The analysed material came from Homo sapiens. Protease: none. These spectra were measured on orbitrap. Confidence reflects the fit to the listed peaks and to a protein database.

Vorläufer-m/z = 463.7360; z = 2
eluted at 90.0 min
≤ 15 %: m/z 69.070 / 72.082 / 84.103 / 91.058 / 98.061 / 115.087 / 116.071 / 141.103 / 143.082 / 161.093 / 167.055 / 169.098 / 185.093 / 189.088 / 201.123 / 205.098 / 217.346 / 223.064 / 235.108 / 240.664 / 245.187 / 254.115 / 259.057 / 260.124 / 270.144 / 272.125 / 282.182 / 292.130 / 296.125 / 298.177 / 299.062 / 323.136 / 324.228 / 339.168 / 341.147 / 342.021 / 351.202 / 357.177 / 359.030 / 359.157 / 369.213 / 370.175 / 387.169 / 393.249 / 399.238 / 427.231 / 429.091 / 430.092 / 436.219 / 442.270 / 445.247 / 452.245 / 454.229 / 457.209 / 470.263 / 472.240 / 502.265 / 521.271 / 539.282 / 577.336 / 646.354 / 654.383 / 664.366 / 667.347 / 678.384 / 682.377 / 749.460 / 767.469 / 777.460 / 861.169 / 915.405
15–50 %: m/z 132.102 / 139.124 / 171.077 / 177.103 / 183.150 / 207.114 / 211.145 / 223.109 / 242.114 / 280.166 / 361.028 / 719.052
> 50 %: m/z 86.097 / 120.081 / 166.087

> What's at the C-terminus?
Phenylalanine (F).

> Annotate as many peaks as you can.
166.09 y1
223.11 y2
370.18 y3
457.21 y4
667.35 y6
189.09 b2
260.12 b3
357.18 b4
470.26 b5
205.10 y2-H2O
171.08 b2-H2O
242.11 b3-H2O
339.17 b4-H2O
539.28 b6-H2O
161.09 a2
442.27 a5
141.10 AP-CO internal
169.10 AP internal
183.15 PI-CO internal
201.12 IS internal
207.11 SF-CO internal
211.15 PI internal
235.11 SF internal
270.14 TAP internal
280.17 PIS-H2O internal
282.18 API internal
292.13 SFG internal
298.18 PIS internal
369.21 APIS internal
445.25 PISF internal
502.27 PISFG internal
86.10 immonium L/I
120.08 immonium F

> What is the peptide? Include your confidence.
STAPISFGF
ID confidence: very high, 99%
Lower-ranked matches: none

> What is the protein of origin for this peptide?
G-patch domain and KOW motifs-containing protein (GPKOW, Q92917), residues 15 to 23.

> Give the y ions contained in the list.
y1, y2, y3, y4 and y6.